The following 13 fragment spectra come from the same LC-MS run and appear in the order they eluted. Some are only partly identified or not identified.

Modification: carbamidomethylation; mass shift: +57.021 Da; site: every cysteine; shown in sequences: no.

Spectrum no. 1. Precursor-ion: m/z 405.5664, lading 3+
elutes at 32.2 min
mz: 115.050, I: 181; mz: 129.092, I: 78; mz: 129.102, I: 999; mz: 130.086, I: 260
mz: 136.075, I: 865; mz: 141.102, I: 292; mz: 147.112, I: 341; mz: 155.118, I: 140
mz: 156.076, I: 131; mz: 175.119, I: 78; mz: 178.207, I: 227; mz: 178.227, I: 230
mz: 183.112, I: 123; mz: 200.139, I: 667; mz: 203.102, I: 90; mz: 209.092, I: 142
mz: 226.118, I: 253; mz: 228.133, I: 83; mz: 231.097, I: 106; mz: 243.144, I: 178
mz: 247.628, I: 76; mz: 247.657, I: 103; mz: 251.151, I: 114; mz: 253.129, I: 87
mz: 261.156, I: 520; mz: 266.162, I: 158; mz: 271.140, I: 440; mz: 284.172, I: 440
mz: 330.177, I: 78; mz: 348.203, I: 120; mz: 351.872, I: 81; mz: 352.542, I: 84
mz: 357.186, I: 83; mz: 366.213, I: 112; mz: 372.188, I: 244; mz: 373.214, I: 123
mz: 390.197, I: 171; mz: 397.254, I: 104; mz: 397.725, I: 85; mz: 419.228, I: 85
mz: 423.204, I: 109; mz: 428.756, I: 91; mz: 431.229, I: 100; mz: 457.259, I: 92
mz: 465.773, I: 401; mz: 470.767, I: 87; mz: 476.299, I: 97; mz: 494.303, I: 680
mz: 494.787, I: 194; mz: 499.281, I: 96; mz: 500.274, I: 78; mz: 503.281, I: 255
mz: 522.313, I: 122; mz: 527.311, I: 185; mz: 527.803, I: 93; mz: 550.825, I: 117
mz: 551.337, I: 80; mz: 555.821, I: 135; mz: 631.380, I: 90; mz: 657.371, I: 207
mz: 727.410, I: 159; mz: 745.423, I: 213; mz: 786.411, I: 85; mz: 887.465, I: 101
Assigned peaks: 147.112 [y1], 261.156 [y2], 390.197 [y3], 503.281 [y4], 631.380 [y5], 745.423 [y6], 373.214 [y6++], 550.825 [y8++], 228.133 [b2], 129.102 [y1-H2O], 130.086 [y1-NH3], 372.188 [y3-H2O], 243.144 [y4-H2O++], 727.410 [y6-H2O], 200.139 [a2]
ID: NLK[GG]NKIENK, probability 0.50; NLK[GG]NKLENK, probability 0.50
Leucine and isoleucine cannot be told apart here.

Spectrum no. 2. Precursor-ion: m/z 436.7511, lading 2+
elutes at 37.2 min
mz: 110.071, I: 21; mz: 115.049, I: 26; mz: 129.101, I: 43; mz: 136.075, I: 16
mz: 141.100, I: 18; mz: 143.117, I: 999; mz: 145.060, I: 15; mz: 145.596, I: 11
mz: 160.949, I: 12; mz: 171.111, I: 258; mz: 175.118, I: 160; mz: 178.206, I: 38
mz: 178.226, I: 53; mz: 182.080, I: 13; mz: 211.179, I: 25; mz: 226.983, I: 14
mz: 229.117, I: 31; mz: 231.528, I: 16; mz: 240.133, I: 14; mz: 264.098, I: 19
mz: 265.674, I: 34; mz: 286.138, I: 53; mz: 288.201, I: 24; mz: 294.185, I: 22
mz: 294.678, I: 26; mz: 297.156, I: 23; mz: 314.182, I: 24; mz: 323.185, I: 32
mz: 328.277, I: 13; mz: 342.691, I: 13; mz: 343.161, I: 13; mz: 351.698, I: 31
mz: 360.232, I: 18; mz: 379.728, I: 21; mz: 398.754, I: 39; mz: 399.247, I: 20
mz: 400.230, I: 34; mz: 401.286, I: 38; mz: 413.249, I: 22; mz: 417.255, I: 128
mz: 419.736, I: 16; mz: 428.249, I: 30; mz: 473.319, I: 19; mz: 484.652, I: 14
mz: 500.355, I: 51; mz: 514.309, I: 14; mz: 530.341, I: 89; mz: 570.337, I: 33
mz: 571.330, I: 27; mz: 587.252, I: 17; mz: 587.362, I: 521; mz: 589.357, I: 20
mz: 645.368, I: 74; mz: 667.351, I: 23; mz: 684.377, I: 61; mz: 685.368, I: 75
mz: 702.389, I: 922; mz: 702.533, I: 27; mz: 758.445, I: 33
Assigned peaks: 175.118 [y1], 417.255 [y2], 530.341 [y3], 587.362 [y4], 294.185 [y4++], 702.389 [y5], 351.698 [y5++], 171.111 [b2], 286.138 [b3], 343.161 [b4], 399.247 [y2-H2O], 400.230 [y2-NH3], 570.337 [y4-NH3], 684.377 [y5-H2O], 685.368 [y5-NH3], 342.691 [y5-H2O++], 143.117 [a2], 229.117 [LD internal], 413.249 [GLK[GG] internal]
ID: GLDGLK[GG]R, probability 0.98

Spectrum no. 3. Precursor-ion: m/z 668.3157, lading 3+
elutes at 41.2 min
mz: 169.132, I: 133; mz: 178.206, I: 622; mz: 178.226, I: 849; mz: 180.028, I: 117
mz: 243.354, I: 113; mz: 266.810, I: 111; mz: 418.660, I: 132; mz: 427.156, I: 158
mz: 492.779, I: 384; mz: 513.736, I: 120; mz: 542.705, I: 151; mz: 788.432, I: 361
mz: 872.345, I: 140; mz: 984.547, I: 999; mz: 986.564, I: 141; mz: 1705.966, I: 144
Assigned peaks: 788.432 [y6], 984.547 [y8], 492.779 [y8++], 427.156 [b5-H2O], 872.345 [b9-H2O]
ID: QSGDGQESTEPVENK[GG]VGK, probability 0.50; QSGDGQESTEPVENKVGK[GG], probability 0.10; another sequence or form, probability 0.40
Too few site-determining ions to place the modification firmly.

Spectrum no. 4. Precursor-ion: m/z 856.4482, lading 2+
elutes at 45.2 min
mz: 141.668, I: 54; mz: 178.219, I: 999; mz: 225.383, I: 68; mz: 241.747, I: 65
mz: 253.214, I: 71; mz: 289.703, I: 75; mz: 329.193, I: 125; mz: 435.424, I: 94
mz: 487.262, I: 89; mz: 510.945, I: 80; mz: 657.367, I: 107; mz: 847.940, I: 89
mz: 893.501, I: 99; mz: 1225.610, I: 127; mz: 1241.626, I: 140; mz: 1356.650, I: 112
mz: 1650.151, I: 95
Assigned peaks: 329.193 [y3], 487.262 [y5], 657.367 [y7], 893.501 [y9], 1241.626 [y12], 1356.650 [y13], 1225.610 [b10], 847.940 [precursor-NH3++]
ID: K[GG]LDYGQHVVAGTPGR, probability 0.90
Protein match: Eukaryotic initiation factor 4A-III (EIF4A3, P38919)
Residues: 152-166
Species: Homo sapiens

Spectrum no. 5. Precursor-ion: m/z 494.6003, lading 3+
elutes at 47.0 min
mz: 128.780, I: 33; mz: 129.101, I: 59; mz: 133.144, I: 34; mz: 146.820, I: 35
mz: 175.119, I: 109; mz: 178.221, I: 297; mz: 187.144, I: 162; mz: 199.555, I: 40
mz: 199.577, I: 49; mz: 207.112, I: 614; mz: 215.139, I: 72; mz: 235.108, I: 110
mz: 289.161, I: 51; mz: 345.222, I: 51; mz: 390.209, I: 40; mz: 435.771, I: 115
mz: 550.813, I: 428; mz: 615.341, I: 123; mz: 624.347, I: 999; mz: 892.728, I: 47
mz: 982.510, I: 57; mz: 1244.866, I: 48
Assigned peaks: 175.119 [y1], 435.771 [y6++], 550.813 [y8++], 624.347 [y9++], 235.108 [b2], 615.341 [y9-H2O++], 207.112 [a2]
ID: SFFTEK[GG]RPISR, probability 0.90
Protein match: Transmembrane emp24 domain-containing protein 3 (TMED3, Q9Y3Q3)
Residues: 203-213
Species: Homo sapiens

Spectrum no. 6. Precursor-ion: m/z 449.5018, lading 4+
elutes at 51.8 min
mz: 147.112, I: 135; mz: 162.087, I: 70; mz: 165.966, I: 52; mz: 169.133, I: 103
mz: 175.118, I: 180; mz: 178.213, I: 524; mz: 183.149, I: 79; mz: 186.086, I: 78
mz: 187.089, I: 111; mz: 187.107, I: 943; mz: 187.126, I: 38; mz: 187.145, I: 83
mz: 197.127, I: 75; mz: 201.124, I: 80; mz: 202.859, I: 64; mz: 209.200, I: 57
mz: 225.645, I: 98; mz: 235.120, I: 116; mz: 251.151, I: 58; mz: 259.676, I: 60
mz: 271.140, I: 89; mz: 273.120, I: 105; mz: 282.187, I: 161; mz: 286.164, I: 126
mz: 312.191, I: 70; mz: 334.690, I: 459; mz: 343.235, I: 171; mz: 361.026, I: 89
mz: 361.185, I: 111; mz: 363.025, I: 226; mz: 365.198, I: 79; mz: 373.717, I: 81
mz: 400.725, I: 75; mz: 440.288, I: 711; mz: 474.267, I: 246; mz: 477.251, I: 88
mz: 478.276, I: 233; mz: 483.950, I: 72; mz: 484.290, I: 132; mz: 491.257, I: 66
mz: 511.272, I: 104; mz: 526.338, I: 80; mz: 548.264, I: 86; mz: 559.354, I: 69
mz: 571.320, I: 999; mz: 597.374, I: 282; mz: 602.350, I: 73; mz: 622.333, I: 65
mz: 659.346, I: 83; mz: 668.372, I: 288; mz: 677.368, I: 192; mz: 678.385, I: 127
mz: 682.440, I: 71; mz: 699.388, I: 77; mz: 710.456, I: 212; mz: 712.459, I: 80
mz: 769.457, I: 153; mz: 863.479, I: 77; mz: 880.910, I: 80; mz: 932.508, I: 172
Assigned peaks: 147.112 [y1], 343.235 [y3], 440.288 [y4], 769.457 [y6], 932.508 [y7], 365.198 [b4], 478.276 [b5], 678.385 [b7], 863.479 [b9]
ID: LGHGLLSGQYSK[GG]PPVK, probability 0.99
Protein match: Ubiquitin carboxyl-terminal hydrolase 13 (USP13, Q92995)
Residues: 390-405
Species: Homo sapiens

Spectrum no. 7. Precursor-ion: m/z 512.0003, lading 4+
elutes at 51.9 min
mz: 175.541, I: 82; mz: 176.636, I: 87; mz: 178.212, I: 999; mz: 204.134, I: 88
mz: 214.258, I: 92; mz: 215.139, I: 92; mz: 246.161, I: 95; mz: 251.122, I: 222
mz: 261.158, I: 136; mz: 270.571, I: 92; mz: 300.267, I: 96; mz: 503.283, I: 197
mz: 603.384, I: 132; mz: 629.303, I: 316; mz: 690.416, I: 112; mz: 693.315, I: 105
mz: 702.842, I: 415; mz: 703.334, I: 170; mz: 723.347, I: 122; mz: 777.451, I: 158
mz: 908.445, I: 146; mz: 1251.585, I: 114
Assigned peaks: 603.384 [y4], 690.416 [y5], 777.451 [y6], 908.445 [y15++]
ID: NDGSAERPYFMSSTLK[GG]K, probability 0.85; NDGSAERPYFMSSTLKK[GG], probability 0.05
Too few site-determining ions to place the modification firmly.
Protein match: Choline transporter-like protein 2 (SLC44A2, Q8IWA5)
Residues: 678-694
Species: Homo sapiens

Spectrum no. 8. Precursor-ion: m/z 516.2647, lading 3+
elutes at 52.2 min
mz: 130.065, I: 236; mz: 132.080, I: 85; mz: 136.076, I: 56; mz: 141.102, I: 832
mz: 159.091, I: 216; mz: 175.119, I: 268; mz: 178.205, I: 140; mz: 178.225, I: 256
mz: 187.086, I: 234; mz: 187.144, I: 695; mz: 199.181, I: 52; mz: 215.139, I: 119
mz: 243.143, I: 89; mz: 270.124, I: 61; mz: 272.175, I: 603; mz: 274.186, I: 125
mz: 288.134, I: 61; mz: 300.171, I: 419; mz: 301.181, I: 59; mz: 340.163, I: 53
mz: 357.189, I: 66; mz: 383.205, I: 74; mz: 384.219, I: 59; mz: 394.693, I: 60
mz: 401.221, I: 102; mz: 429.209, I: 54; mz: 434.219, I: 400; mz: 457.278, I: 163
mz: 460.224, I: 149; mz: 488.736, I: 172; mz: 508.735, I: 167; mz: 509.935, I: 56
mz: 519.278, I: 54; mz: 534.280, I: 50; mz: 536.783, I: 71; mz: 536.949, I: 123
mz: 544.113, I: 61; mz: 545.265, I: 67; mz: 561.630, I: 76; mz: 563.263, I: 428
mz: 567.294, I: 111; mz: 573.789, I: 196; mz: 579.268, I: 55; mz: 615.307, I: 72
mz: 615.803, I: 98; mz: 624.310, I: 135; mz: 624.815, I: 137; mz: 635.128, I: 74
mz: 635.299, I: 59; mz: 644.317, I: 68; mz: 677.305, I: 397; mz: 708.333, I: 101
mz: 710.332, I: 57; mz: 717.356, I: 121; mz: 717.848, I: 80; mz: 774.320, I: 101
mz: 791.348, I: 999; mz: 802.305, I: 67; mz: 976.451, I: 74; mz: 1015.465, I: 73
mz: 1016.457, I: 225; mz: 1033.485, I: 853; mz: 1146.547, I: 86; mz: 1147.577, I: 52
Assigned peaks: 175.119 [y1], 274.186 [y2], 434.219 [y3], 563.263 [y4], 677.305 [y5], 791.348 [y6], 1033.485 [y7], 573.789 [y8++], 624.310 [y9++], 717.356 [y10++], 300.171 [b2], 401.221 [b3], 774.320 [y6-NH3], 1015.465 [y7-H2O], 1016.457 [y7-NH3], 508.735 [y7-NH3++], 615.307 [y9-H2O++], 615.803 [y9-NH3++], 708.333 [y10-H2O++], 383.205 [b3-H2O], 272.175 [a2], 187.144 [TI-CO internal], 215.139 [TI internal], 270.124 [WT-H2O internal], 288.134 [WT internal], 357.189 [K[GG]N internal], 457.278 [TIK[GG] internal], 159.091 [immonium W], 624.815 [y9++ isotope]
ID: LWTIK[GG]NNECVR, probability 0.99
Protein match: Transducin beta-like protein 3 (TBL3, Q12788)
Residues: 589-599
Species: Homo sapiens

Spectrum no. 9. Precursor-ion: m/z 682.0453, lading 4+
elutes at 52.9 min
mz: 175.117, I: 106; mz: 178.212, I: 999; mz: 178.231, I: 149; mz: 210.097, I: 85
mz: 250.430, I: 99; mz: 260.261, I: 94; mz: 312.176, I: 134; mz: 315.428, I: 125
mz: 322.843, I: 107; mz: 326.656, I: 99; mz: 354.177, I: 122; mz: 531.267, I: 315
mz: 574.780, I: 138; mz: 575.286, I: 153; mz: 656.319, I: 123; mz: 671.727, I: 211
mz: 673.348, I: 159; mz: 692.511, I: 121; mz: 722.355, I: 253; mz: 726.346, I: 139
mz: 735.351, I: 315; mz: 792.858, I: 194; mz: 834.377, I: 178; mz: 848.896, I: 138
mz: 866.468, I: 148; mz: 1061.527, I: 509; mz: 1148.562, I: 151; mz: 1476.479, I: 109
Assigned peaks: 175.117 [y1], 312.176 [y2], 722.355 [y5], 1061.527 [y8], 531.267 [y8++], 1148.562 [y9], 574.780 [y9++], 656.319 [y10++], 735.351 [y12++], 792.858 [y13++], 726.346 [y12-H2O++], 354.177 [b2-H2O], 834.377 [b6-H2O], 575.286 [y9++ isotope]
ID: EK[GG]TYSECEDGTYSPEISWHHR, probability 0.90
Protein match: Phosphatidylserine synthase 1 (PTDSS1, P48651)
Residues: 413-433
Species: Homo sapiens

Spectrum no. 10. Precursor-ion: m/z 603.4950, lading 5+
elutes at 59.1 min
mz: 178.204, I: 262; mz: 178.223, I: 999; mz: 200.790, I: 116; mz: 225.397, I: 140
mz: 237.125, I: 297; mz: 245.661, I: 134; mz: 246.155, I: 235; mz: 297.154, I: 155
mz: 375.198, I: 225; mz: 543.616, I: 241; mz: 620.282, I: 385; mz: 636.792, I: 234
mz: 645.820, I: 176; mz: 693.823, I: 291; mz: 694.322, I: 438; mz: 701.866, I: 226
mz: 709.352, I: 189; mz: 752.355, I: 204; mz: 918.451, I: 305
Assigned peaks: 246.155 [y2], 375.198 [y3], 620.282 [y5], 918.451 [y8], 701.866 [y11++], 636.792 [b11++], 693.823 [b12++], 237.125 [a2], 694.322 [b12++ isotope]
ID: TYEEGLKHEANNPQLK[GG]EGLQNMEAR, probability 0.80; TYEEGLK[GG]HEANNPQLKEGLQNMEAR, probability 0.10
Too few site-determining ions to place the modification firmly.
Protein match: Stress-induced-phosphoprotein 1 (STIP1, P31948)
Residues: 94-118
Species: Homo sapiens

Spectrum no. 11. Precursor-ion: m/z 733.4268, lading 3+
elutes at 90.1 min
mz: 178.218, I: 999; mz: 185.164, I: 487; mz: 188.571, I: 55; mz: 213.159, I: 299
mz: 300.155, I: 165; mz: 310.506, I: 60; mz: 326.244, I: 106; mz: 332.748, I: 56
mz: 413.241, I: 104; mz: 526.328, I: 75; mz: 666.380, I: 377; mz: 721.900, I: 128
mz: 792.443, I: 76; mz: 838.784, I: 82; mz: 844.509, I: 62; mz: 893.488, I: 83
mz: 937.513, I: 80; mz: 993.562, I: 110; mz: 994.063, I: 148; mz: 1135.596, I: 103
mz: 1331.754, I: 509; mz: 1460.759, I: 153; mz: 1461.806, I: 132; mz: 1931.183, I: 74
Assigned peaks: 792.443 [y8], 893.488 [y9], 1331.754 [y12], 666.380 [y12++], 993.562 [y18++], 213.159 [b2], 326.244 [b3], 721.900 [y13-H2O++], 185.164 [a2], 300.155 [LAD internal], 413.241 [LADL internal], 994.063 [y18++ isotope]
ID: LVLADLLEPVK[GG]TSSSLATVK, probability 0.85; another sequence or form, probability 0.15
Protein match: U3 small nucleolar RNA-associated protein 14 homolog A (UTP14A, Q9BVJ6)
Residues: 85-104
Species: Homo sapiens

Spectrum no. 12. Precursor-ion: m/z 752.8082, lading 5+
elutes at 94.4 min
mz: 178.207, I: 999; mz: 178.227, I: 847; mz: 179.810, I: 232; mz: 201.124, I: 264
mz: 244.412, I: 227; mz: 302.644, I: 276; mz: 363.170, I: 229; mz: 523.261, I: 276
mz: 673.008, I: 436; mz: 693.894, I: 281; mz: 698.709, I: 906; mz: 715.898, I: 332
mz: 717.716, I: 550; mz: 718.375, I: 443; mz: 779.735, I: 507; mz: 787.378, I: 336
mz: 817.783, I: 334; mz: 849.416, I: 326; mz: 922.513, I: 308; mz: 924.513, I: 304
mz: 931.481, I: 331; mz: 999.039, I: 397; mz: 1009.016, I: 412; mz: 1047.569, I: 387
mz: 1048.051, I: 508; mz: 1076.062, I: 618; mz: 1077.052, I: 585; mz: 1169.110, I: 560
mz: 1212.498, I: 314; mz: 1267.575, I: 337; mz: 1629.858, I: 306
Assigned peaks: 999.039 [y18++], 1047.569 [y19++], 698.709 [y19+++], 1076.062 [y20++], 717.716 [y20+++], 1169.110 [y21++], 779.735 [y21+++], 201.124 [b2], 787.378 [b7]
ID: SLLETNEIPSLILWGPPGCGKTTLAHIIASNSK[GG]K, probability 0.30; SLLETNEIPSLILWGPPGCGK[GG]TTLAHIIASNSKK, probability 0.20; SLLETNEIPSLILWGPPGCGKTTLAHIIASNSKK[GG], probability 0.10; another sequence or form, probability 0.40
Too few site-determining ions to place the modification firmly.

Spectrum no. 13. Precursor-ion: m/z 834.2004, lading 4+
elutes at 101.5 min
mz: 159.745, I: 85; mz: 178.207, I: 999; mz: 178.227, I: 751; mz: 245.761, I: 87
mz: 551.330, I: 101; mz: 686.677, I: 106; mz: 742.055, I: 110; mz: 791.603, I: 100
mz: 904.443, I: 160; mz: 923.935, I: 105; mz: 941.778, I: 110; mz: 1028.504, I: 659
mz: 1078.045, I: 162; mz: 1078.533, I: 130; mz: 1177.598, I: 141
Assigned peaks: 904.443 [y7], 1028.504 [y17++], 1078.045 [y18++]
ID: ELLAALQK[GG]VVVPIYCTSFLAVEEDKQQK, probability 0.60; another sequence or form, probability 0.40

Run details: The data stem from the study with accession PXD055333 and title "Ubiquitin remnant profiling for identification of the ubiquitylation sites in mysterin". The sample analysed here came from Homo sapiens. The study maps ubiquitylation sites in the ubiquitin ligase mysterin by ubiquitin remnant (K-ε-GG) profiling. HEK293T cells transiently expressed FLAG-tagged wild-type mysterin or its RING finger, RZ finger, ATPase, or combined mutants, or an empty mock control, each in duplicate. Sample conditions: strain: HEK293T; material: cells; genotype: mysterin RING finger mutant (H4014N) overexpression; extract: K-ε-GG ubiquitin remnant peptide enrichment. Proteins were cut into peptides with trypsin. The instrument in this experiment was Orbitrap Fusion Lumos; ions were fragmented by HCD.